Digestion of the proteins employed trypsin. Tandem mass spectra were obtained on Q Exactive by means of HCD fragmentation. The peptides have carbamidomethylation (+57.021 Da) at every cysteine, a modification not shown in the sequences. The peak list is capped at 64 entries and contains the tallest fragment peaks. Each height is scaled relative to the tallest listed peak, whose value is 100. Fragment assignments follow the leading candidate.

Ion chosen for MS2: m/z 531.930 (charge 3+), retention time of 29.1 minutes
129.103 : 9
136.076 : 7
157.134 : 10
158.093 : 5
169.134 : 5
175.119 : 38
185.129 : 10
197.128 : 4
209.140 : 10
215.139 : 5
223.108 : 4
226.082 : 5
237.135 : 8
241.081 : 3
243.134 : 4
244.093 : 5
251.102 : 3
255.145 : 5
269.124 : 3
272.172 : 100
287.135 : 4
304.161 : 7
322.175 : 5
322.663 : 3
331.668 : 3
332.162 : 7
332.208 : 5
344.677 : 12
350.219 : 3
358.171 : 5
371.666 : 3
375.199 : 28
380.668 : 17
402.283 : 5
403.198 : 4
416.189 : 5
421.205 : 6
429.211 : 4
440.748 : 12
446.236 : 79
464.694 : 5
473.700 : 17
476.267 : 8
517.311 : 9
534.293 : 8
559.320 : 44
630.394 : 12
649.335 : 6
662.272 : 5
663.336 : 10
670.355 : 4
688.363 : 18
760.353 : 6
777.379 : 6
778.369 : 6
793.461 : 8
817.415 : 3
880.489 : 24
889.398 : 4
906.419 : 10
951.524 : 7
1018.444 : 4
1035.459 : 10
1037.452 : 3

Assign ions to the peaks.
136.08 = imm Y; 157.13 = int IA-CO; 158.09 = y1-NH3; 175.12 = y1; 185.13 = int IA; 215.14 = int EL-CO; 226.08 = int EN-H2O; 243.13 = int EL; 244.09 = int EN; 287.14 = y2-NH3; 304.16 = y2; 358.17 = y3-NH3; 375.20 = y3; 403.20 = b3-H2O; 421.21 = b3; 429.21 = y4-NH3; 446.24 = y4; 534.29 = b4; 559.32 = y5; 663.34 = b5; 670.36 = y6-H2O; 688.36 = y6; 760.35 = b6-NH3; 777.38 = b6; 889.40 = b7-NH3; 906.42 = b7; 1018.44 = b8-NH3; 1035.46 = b8

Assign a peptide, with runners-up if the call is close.
KYELENEEIAAER
P(correct): 0.99
Not ruled out: none

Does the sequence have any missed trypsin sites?
1, on the C-terminal side of K1.

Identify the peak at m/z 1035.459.
The ion b8 gives the peak at m/z 1035.459; it corresponds to the first 8 residues (KYELENEE), charge 1+.

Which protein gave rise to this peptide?
Lengsin (LGSN, Q5TDP6), residues 489 to 501.

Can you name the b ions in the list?
b3, b4, b5, b6, b7 and b8.